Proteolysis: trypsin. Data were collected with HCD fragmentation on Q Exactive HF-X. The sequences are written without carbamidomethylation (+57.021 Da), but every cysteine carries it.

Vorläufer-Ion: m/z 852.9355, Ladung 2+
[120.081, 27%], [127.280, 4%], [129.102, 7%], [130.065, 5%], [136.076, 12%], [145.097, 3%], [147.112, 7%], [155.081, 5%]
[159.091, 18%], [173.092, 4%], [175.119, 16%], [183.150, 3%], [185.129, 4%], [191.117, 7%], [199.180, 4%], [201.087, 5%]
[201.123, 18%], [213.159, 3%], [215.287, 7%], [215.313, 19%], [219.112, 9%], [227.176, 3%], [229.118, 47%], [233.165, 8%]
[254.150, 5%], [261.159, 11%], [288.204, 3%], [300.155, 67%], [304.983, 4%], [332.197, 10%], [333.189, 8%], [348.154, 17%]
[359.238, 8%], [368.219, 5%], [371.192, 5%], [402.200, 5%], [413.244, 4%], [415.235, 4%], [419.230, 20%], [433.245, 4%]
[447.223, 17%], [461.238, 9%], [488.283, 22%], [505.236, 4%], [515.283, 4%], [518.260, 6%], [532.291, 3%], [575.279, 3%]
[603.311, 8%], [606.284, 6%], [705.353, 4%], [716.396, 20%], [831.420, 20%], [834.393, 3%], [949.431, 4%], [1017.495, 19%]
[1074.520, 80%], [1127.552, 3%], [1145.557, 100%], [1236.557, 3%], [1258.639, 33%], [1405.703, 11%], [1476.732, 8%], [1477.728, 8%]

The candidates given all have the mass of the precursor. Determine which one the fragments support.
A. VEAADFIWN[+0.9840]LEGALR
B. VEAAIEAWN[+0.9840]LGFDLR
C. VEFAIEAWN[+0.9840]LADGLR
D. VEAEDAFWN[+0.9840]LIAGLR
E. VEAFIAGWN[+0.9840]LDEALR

E
Matched b and y ions per candidate: 8 for A, 7 for B, 7 for C, 6 for D and 16 for E.

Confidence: 99%
Labelled peaks: 120.081 immonium F, 159.091 immonium W, 173.092 int(EA-28), 175.119 y1, 185.129 int(IA), 191.117 int(AF-28), 201.087 int(EA), 201.123 a2, 219.112 int(AF), 229.118 b2, 233.165 int(FI-28), 261.159 int(FI), 288.204 y2, 300.155 b3, 332.197 int(AFI), 348.154 int(EAF), 359.238 y3, 419.230 a4, 447.223 b4, 461.238 int(EAFI), 488.283 y4, 603.311 y5, 716.396 y6, 831.420 y7, 1017.495 y8, 1074.520 y9, 1127.552 y10-18, 1145.557 y10, 1258.639 y11, 1405.703 y12, 1476.732 y13, 1477.728 y13 iso1